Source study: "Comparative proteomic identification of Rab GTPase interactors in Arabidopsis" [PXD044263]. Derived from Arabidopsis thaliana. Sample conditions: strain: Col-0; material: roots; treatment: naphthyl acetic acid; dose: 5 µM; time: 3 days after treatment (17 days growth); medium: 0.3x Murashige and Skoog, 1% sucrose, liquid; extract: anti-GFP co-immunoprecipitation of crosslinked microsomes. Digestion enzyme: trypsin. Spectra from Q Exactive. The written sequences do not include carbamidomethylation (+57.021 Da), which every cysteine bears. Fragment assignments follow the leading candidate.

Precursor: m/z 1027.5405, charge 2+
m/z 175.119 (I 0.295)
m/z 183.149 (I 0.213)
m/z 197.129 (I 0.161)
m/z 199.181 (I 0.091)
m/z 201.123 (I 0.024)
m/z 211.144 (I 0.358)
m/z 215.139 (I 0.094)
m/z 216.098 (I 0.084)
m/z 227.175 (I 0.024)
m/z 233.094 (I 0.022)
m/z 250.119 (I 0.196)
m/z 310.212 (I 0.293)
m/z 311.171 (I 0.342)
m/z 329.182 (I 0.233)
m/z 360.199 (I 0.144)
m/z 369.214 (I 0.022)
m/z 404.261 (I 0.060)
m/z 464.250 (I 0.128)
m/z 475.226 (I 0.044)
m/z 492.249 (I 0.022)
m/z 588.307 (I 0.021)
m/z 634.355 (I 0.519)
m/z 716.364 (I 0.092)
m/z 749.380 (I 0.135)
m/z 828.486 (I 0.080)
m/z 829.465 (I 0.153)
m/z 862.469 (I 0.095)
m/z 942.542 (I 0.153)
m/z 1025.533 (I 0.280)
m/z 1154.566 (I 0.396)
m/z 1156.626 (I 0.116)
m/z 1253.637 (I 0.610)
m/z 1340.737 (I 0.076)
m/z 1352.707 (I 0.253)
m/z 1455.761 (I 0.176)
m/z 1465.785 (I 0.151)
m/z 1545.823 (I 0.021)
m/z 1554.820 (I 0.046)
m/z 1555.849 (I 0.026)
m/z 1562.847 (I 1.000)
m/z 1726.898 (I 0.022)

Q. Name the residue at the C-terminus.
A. Arginine, symbol R.

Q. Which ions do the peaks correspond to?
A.
- y1 +R, 175.119
- y3 +TK, 404.261
- y5 +TE, 634.355
- y6 +D, 749.380
- y7 +L, 862.469
- y8 +Y, 1025.533
- y9 +E, 1154.566
- y10 +V, 1253.637
- y11 +V, 1352.707
- y12 +L, 1465.785
- y13 +P, 1562.847
- b2 +LT, 215.139
- b3 +N, 329.182
- b4 +Y, 492.249
- y13-NH3, 1545.823
- b2-H2O, 197.129
- b3-H2O, 311.171
- b4-NH3, 475.226
- a4, 464.250
- PL-CO internal, 183.149
- PL internal, 211.144
- TN internal, 216.098
- PLV internal, 310.212

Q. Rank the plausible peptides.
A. LTNYPLVVEYLDTETKR
Reliability: 99%
Close rivals: n/a

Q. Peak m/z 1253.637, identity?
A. Ion: y10. m/z: 1253.637. Corresponds to the last 10 residues (VEYLDTETKR), charge 1+.